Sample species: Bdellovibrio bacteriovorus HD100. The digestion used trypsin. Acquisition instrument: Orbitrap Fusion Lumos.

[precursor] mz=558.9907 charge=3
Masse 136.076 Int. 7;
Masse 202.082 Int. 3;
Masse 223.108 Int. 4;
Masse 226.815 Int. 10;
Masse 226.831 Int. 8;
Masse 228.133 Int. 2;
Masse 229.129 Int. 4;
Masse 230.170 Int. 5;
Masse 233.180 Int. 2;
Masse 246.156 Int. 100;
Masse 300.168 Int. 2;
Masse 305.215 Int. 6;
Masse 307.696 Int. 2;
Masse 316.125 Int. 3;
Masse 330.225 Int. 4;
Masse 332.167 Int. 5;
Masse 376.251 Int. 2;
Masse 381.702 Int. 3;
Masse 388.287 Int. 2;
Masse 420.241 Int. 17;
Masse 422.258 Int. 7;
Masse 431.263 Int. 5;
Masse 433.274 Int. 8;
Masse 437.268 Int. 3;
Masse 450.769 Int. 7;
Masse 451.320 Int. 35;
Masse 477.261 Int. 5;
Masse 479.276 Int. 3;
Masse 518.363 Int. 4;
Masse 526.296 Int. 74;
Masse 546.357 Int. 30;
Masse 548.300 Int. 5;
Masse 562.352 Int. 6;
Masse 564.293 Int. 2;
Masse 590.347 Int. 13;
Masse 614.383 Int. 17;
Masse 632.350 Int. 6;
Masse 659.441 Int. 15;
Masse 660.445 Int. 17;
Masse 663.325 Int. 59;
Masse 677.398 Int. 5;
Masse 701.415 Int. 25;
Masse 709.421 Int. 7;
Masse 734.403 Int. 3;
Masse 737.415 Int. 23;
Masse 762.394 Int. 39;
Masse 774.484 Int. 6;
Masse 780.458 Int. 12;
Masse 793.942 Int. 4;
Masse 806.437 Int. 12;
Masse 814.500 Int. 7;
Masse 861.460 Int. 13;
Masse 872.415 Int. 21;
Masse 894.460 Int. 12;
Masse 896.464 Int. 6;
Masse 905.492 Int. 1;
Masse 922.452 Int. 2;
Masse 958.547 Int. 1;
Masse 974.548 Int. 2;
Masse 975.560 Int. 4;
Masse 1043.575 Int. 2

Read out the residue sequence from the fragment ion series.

Neutral mass 1673.950 Da (precursor m/z 558.9907, 3+).

With water plus a proton (19.018) as the starting point, the y ladder from the C-terminus reads:
y1 451.320: +432.302 = K(+304.21)
y2 614.383: +163.063 = Y
y3 701.415: +87.032 = S
y4 814.500: +113.085 = L/I
Subtracting the last y ion from MH+: 860.46 = unidentified residues

The b ions, taken from the N-terminus, build up from a proton (1.007):
b1 420.241: +419.234 = D with the terminal +304.21
b2 548.300: +128.059 = Q
b3 663.325: +115.025 = D
b4 762.394: +99.069 = V
b5 861.460: +99.066 = V
b6 974.548: +113.088 = L/I
How far from the last b ion to MH+ minus water? 682.40 = unidentified residues

matched_peptide = (tmtpro)-DQDVVLSYK(tmtpro); calculated_mass = 1673.949 Da. Caveat: nothing in these steps tells L from I.

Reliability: secure
Ions assigned: 663.325 is b3+, 762.394 is b4+, 451.320 is y1+, 701.415 is y3+, 614.383 is y2+, 420.241 is b1+, 861.460 is b5+, 136.076 is immonium Y, 814.500 is y4+, 305.215 is tag ion, 548.300 is b2+, 734.403 is a4+, 307.696 is y2++, 1043.575 is b7-H2O+, 974.548 is b6+